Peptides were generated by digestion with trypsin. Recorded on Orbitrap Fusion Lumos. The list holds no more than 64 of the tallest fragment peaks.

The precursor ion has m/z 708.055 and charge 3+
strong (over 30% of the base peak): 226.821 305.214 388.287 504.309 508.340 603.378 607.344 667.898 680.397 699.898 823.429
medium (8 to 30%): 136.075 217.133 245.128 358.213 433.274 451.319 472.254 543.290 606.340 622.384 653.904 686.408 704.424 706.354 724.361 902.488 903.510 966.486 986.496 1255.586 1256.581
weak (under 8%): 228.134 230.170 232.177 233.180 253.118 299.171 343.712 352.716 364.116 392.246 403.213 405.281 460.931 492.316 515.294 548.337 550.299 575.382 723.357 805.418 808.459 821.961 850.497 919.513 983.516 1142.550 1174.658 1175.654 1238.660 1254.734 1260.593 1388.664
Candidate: [+304.2071]-QAVTM[+15.9949]DK[+304.2071]PFLNAY
P(correct): 0.99
Calculated mass: 2121.1426 Da
Cleavages seen: 8 of 12
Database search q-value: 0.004
Precursor neutral mass: 2121.143 Da
Specificity: one end was not made by the enzyme
Fragment matches:
- immonium Y, 136.075
- y2, 253.118
- internal LNA, 299.171
- tag ion, 305.214
- internal PFL, 358.213
- internal TM[+15.9949]D, 364.116
- a1, 405.281
- b1, 433.274
- internal PFLN, 472.254
- b2, 504.309
- internal PFLNA, 543.290
- a3, 575.382
- b3, 603.378
- b4-H2O, 686.408
- b7++, 699.898
- b4, 704.424
- y6, 724.361
- b9++, 821.961
- b6-CH4SO, 902.488
- b6, 966.486